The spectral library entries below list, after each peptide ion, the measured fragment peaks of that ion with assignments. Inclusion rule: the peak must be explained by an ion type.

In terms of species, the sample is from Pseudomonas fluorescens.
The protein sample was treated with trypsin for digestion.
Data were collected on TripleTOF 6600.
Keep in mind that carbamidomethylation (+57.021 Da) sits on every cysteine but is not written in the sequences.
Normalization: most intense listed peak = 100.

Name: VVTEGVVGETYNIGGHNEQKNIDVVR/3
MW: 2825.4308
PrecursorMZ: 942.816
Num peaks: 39
171.149 6 a2
175.120 1 y1
199.143 4 b2
231.099 2 internal TE
288.117 4 internal TEG
300.193 1 b3
373.258 3 y3
458.261 1 a5
468.239 2 b5-H2O
486.252 7 b5
567.313 4 b6-H2O
585.325 12 b6
666.384 1 b7-H2O
684.388 3 b7
715.412 4 y6
733.369 1 y13^2+
843.499 2 y7
876.769 1 y24^3+
971.559 2 y8
1100.603 1 y9
1214.641 5 y10
1351.703 2 y11
1408.729 3 y12
1448.724 1 y13-NH3
1465.755 17 y13
1578.842 3 y14
1692.859 2 y15
1855.932 2 y16
1956.994 7 y17
2086.046 3 y18
2143.050 77 y19
2225.097 2 y20-NH3
2242.107 49 y20
2341.178 4 y21
2380.161 1 y22-H2O
2398.205 24 y22
2527.261 5 y23
2628.296 21 y24
2826.437 100 precursor
Certainty: 0.99

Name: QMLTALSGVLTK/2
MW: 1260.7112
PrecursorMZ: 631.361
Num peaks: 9
86.097 44 L/I immonium
517.328 12 y5
545.281 8 b5
604.364 40 y6
717.446 54 y7
784.392 9 b8-H2O
788.493 44 y8
889.536 100 y9
1002.622 61 y10
Certainty: 0.99

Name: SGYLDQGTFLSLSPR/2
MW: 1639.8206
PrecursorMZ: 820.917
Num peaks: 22
86.097 6 L/I immonium
136.076 17 Y immonium
175.117 2 y1
272.172 5 y2
308.126 9 b3
359.203 11 y3
536.233 6 b5
559.321 16 y5
664.287 5 b6
672.407 11 y6
920.514 12 y8
977.542 57 y9
1082.517 8 b10
1088.581 11 y10-NH3
1105.604 15 y10
1202.620 2 y11-H2O
1203.606 4 y11-NH3
1220.630 52 y11
1264.626 2 b12-H2O
1333.707 9 y12
1369.674 2 b13
1640.832 100 precursor
Certainty: 0.99